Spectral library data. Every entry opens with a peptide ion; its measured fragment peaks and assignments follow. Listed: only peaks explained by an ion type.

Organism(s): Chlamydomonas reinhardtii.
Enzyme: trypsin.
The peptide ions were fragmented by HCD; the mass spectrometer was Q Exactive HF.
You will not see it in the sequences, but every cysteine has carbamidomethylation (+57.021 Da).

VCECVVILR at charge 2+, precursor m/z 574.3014
(102.0556 8) immonium E | (133.0431 23) immonium C(cam) | (158.0923 26) y1-NH3 | (175.1189 42) y1 | (232.1115 24) a2 |
(260.1065 43) b2 | (271.1771 7) y2-NH3 | (288.2026 18) y2 | (359.1749 8) internal CVV | (371.1379 5) b3-H2O |
(389.1485 9) b3 | (401.2865 24) y3 | (450.1109 12) internal CEC | (488.2156 5) internal ECVV | (500.3554 51) y4 |
(515.7633 7) y8-H2O++ | (549.1799 4) b4 | (599.4246 30) y5 | (759.4553 59) y6 | (870.4840 10) y7-H2O |
(888.4967 100) y7 | (1048.5316 25) y8
Certainty: 0.99

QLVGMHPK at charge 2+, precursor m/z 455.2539
(101.0715 8) a1 | (104.0531 3) immonium M | (110.0716 100) immonium H | (129.1023 31) y1-H2O | (130.0864 10) y1-NH3 |
(147.1125 17) y1 | (214.1549 30) a2 | (224.1393 17) b2-H2O | (225.1232 7) b2-NH3 | (226.1548 17) y2-H2O |
(242.1501 9) b2 | (244.1656 66) y2 | (323.2067 3) b3-H2O | (324.1898 5) b3-NH3 | (326.1276 26) internal GMH |
(334.6799 5) y6++ | (363.2135 3) y3-H2O | (380.2299 8) b4-H2O | (381.2225 14) y3 | (398.2436 3) b4 |
(425.1957 18) internal VGMH | (446.2474 17) precursor-H2O++ | (511.2695 11) b5-H2O | (569.2861 40) y5 | (648.3297 7) b6-H2O |
(668.3545 31) y6
Certainty: 0.99